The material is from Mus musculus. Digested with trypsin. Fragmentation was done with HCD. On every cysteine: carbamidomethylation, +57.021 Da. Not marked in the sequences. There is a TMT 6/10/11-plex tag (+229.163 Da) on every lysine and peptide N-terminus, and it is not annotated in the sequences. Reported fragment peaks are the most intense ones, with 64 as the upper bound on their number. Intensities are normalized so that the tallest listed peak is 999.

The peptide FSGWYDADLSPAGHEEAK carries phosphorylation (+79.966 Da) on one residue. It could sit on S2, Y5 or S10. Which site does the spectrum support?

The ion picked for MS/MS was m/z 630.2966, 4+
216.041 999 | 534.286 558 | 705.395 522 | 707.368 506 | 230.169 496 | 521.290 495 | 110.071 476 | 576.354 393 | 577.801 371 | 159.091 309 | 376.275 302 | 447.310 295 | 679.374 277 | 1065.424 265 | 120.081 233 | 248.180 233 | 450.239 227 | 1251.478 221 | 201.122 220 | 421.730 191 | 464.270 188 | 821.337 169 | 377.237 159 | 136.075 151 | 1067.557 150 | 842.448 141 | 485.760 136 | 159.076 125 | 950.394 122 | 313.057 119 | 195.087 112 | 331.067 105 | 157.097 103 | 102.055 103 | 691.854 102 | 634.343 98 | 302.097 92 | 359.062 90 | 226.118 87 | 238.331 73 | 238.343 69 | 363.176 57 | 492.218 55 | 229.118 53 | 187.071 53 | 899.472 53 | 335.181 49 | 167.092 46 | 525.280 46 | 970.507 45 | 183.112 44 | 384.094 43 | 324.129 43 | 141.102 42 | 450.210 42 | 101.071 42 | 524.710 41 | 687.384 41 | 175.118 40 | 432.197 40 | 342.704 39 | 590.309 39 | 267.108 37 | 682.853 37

Answer: Y5 (FSGWY(+79.97)DADLSPAGHEEAK). The modification must be on Y5, not on S2, to fit b2 at 464.270, b3 at 521.290 and b4 at 707.368. Modification at Y5 explains y9²⁺ at 577.801, b6 at 1065.424 and b8 at 1251.478; modification at S10 does not.

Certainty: 0.99
Fragment annotation: {"immonium Y(ph)": 216.041, "y8²⁺": 534.286, "y4": 705.395, "b4": 707.368, "intact tag": 230.169, "b3": 521.290, "immonium H": 110.071, "y3": 576.354, "y9²⁺": 577.801, "immonium W": 159.091, "y1": 376.275, "y2": 447.310, "a4": 679.374, "b6": 1065.424, "immonium F": 120.081, "y6²⁺": 450.239, "b8": 1251.478, "internal LS": 201.122, "y5²⁺": 421.730, "b2": 464.270, "b1": 377.237, "immonium Y": 136.075, "y8": 1067.557, "y5": 842.448, "y7²⁺": 485.760, "internal DA-CO": 159.076, "b5": 950.394, "internal GH": 195.087, "internal Y(+79.97)D-CO": 331.067, "immonium E": 102.055, "y11²⁺": 691.854, "y10²⁺": 634.343, "internal DAD": 302.097, "internal Y(+79.97)D": 359.062, "internal PAG": 226.118, "internal PAGH": 363.176, "internal PAGHE": 492.218, "internal DL": 229.118, "internal DA": 187.071, "y6": 899.472, "internal GH-CO": 167.092, "y8-H2O²⁺": 525.280, "y7": 970.507, "internal LS-H2O": 183.112, "internal GHE": 324.129, "y4-H2O": 687.384, "internal HE": 267.108, "y11-H2O²⁺": 682.853}